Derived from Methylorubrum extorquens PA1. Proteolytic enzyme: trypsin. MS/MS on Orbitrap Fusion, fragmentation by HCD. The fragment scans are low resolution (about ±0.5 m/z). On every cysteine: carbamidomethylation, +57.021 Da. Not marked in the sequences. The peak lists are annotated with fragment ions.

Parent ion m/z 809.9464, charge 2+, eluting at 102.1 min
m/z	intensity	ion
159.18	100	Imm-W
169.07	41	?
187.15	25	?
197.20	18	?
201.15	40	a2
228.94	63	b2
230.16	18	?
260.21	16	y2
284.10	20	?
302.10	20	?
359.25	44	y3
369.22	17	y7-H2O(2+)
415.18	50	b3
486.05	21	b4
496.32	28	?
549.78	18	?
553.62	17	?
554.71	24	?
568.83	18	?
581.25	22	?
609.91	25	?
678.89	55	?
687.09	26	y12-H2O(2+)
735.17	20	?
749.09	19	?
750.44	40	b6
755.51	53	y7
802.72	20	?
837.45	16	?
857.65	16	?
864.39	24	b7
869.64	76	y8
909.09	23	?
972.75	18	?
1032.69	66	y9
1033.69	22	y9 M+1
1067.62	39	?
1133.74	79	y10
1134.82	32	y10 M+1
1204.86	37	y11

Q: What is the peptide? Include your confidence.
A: LDWATYNPVSLVLK 99%